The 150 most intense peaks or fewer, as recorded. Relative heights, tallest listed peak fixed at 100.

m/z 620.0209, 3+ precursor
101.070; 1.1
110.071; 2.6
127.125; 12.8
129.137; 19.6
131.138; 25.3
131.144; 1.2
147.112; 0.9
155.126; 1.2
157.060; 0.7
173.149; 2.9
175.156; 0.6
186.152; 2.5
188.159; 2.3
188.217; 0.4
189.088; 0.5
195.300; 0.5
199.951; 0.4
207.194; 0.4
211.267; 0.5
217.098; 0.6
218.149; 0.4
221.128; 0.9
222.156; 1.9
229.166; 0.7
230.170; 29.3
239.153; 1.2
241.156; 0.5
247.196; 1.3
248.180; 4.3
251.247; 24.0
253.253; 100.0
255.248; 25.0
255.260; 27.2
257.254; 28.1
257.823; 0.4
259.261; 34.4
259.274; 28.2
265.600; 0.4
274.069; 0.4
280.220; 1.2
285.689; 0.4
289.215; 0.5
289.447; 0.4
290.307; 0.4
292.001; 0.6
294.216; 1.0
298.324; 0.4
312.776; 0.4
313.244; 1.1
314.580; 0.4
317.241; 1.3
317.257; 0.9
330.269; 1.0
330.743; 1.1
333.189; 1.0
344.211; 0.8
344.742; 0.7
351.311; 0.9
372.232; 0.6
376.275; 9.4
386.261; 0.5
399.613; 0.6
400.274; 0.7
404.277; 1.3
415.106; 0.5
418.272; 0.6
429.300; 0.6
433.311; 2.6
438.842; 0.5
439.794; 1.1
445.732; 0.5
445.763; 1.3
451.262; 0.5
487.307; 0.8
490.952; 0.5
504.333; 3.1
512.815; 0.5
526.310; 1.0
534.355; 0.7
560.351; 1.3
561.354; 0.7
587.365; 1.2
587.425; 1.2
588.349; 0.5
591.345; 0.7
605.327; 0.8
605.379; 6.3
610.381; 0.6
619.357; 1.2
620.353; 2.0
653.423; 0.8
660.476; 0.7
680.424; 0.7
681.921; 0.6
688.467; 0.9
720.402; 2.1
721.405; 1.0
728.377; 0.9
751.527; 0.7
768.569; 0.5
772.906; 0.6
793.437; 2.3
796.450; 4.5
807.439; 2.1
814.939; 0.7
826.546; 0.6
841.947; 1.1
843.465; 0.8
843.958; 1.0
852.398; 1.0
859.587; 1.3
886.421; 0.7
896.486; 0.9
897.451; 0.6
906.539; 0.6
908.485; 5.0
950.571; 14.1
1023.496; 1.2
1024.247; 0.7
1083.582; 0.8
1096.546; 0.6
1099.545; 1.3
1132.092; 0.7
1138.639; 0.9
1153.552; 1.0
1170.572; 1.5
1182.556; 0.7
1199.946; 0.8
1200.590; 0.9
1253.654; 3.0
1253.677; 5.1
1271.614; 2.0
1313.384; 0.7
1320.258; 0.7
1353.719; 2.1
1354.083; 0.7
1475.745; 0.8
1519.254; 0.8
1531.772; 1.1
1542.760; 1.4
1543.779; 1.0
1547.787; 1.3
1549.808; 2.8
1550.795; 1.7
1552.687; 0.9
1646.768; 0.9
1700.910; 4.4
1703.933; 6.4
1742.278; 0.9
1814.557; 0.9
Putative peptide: (tmt)-K(tmt)TFDTSDTQK(tmt)
Reliability: 0.90
Runners-up: none
PTMs: a TMT 6/10/11-plex tag on the N-terminus, a TMT 6/10/11-plex tag on K1 and a TMT 6/10/11-plex tag on K10; Molecular formula: C73[13C]12H139N16[15N]3O26; Precursor mass error: -2.3 ppm; Intensity explained: 28%; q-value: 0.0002; Source protein: Dynein heavy chain 1, cytosolic (MGAL_10B092103, A0A8B6BSM2); Residues: 980-989; Precursor neutral mass: 1857.041 Da; Residues whose order the peaks leave open: none
Peak identities:
* 101.070 = imm Q
* 127.125 = reporter ion
* 129.137 = reporter ion
* 131.138 = reporter ion
* 131.144 = reporter ion
* 230.170 = whole tag
* 294.216 = b1++
* 344.742 = b2++
* 376.275 = y1+
* 418.272 = b3++
* 487.307 = y2-NH3+
* 504.333 = y2+
* 526.310 = b5++
* 587.365 = y3-H2O+
* 587.425 = b1+
* 588.349 = y3-NH3+
* 605.379 = y3+
* 660.476 = a2+
* 688.467 = b2+
* 720.402 = y4+
* 721.405 = y4+ 13C
* 807.439 = y5+
* 908.485 = y6+
* 950.571 = b4+
* 1023.496 = y7+
* 1138.639 = b6+
* 1153.552 = y8-NH3+
* 1170.572 = y8+
* 1253.677 = b7+
* 1271.614 = y9+

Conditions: The biological material was derived from Mytilus galloprovincialis. Recorded for this sample: material: oocytes; multiplexed conditions: seawater control, DMSO 1.5 M, ethylene glycol 1.5 M, each cryoprotectant with flash freezing or monitored slow freezing; fraction: 5. Protease for the digest: trypsin. Spectra from LTQ Orbitrap Elite.